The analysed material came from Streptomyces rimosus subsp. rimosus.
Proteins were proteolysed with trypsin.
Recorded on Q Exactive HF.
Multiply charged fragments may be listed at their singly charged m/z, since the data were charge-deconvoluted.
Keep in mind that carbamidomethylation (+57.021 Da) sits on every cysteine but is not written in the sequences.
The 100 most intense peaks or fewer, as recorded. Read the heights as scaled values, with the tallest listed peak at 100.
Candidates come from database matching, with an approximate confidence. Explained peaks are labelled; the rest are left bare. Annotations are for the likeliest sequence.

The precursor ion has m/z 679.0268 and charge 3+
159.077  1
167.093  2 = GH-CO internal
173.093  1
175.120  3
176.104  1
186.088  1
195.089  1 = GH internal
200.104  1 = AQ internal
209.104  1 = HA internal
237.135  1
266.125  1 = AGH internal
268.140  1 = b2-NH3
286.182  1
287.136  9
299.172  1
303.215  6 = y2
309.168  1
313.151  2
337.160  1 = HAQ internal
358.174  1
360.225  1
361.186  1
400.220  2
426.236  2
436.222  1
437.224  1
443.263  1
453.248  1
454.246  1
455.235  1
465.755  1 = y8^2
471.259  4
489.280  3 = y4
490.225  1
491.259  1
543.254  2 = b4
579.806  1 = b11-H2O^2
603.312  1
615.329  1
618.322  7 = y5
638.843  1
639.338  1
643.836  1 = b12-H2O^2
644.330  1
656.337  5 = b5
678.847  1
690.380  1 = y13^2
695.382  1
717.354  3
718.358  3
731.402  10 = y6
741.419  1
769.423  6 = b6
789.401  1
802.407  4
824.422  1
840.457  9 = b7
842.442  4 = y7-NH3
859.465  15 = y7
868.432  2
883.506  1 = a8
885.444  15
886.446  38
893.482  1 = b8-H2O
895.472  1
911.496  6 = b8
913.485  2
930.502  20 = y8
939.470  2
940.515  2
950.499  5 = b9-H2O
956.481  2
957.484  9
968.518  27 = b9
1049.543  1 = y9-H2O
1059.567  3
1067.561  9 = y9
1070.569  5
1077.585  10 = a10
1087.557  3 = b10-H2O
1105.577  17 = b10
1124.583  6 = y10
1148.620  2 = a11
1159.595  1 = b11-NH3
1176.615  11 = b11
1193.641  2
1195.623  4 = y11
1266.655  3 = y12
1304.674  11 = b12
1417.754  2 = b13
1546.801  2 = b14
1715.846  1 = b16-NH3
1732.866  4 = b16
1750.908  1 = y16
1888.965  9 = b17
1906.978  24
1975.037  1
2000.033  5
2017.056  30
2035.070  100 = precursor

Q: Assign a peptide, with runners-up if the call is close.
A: QREEIIAAGHAQIEADRK (confidence 98%)

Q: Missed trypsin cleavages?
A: 2 missed, following R2 and R17.

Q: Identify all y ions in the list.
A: y2, y4, y5, y6, y7, y8, y9, y10, y11, y12, y13 and y16.